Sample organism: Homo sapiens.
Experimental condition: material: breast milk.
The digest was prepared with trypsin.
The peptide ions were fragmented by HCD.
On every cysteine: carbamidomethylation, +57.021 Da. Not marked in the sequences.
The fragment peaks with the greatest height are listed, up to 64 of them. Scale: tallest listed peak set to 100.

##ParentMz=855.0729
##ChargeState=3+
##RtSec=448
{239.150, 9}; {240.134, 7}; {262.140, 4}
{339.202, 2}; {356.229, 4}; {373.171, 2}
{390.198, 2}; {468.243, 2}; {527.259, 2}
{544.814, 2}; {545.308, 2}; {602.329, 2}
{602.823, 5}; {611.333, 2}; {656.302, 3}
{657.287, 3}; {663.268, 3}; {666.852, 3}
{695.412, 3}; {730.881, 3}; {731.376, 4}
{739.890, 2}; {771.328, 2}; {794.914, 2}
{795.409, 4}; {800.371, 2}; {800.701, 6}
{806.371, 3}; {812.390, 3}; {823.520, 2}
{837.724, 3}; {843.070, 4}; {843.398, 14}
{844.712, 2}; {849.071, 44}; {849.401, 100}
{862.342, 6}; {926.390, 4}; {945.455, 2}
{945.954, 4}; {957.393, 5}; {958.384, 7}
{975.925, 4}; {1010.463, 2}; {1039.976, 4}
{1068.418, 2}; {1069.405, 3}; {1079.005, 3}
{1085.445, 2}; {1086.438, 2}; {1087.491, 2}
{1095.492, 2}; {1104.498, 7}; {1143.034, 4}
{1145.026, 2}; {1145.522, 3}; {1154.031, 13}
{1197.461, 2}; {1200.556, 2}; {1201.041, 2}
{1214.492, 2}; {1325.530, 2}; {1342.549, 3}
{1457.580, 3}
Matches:
1) QKVEKVKHEDQQQ[+0.9840]GEDEHQDK [0.60]
2) QKVEKVKHEDQQ[+0.9840]QGEDEHQDK [0.40]
The site of the modification is ambiguous.
Source protein: Beta-casein (CSN2, P05814)
Organism: Homo sapiens
Precursor neutral mass: 2562.197 Da
Annotation (top candidate):
ion	m/z
b2-H2O	239.15
b2-NH3	240.13
y2	262.14
b3-NH3	339.20
b3	356.23
y3-NH3	373.17
y3	390.20
b4-NH3	468.24
y4	527.26
b9-H2O++	544.81
b9-NH3++	545.31
b10-H2O++	602.33
b10-NH3++	602.82
b10++	611.33
y5	656.30
y11-NH3++	663.27
b11-NH3++	666.85
b6-NH3	695.41
b12-NH3++	730.88
y6	771.33
b13-H2O++	794.91
b13-NH3++	795.41
y20+++	812.39
parent-H2O+++	849.07
parent-NH3+++	849.40
y14++	862.34
y15++	926.39
b16-H2O++	945.46
b16-NH3++	945.95
y8	957.39
y16++	975.93
b17-NH3++	1010.46
y17++	1039.98
y9-H2O	1068.42
y9-NH3	1069.41
b18-NH3++	1079.01
y9	1086.44
y18-H2O++	1095.49
y18++	1104.50
b19-NH3++	1143.03
y19-H2O++	1145.03
y19-NH3++	1145.52
y19++	1154.03
y10-NH3	1197.46
y10	1214.49
y11-NH3	1325.53
y11	1342.55
y12	1457.58